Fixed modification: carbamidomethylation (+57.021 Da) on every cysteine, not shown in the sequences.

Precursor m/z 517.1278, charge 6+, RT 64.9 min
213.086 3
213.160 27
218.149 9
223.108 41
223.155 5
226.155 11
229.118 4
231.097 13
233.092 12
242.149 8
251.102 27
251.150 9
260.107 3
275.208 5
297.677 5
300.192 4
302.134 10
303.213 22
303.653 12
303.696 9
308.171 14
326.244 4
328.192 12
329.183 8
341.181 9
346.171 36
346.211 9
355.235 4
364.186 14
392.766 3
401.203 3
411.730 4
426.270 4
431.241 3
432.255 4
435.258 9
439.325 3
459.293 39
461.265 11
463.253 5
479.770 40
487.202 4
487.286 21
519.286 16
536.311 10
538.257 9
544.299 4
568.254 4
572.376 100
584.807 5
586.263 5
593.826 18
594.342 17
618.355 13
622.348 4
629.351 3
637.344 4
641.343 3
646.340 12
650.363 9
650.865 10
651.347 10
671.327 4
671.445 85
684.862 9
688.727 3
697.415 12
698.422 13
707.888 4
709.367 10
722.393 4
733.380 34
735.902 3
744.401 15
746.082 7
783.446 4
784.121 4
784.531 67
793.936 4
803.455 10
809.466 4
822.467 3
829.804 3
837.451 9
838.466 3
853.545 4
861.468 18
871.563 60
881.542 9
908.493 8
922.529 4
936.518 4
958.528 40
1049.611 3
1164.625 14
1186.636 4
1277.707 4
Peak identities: y2 +KR at 303.21, y3 +E at 432.26, y4 +S at 519.29, y5 +V at 618.36, y6 +D at 733.38, y7 +K at 861.47, y7 2+ at 431.24, y8 +P at 958.53, y8 2+ at 479.77, y9 2+ +L at 536.31, y10 +D at 1186.64, y10 2+ at 593.83, y11 2+ +I at 650.36, y22 3+ at 783.45, b2 +IV at 213.16, internal TEA at 302.13, internal AVH at 308.17, internal PKD at 341.18, internal VTEA at 401.20, y11 2+ M+1 at 650.87
Shortlist:
* IVTEAVHIATTGRPGPVVIDLPKDVSEKR 0.90
Chemical formula: C137H233N39O42 | Calculated mass: 3096.7295 Da | Mass error: -2.1 ppm | Source protein: Acetolactate synthase (IGS65_006660, A0AAX1K113) | Location: 147-175 | Taxon: Streptococcus mutans | Precursor neutral mass: 3096.723 Da | Order not fixed by the main ion series: I1-V2, T3-H7, I8-V18, K28-R29
Probably mixed in: YSLVILQAK [z=2] - y2 at 218.15, b2 at 251.10, b3 at 364.19, y4 at 459.29, b4 at 463.25, y5 at 572.38, y6 at 671.45, y7 at 784.53, y8 at 871.56

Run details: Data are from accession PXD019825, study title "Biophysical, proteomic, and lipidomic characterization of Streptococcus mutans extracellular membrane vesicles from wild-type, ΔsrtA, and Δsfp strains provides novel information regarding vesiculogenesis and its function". Sampled organism(s): Streptococcus mutans serotype C. Sample details: material: cytoplasmic membrane; medium: Terleckyj defined medium; genotype: wild type. The peptides come from proteins digested with trypsin. Instrument of acquisition: Q Exactive HF.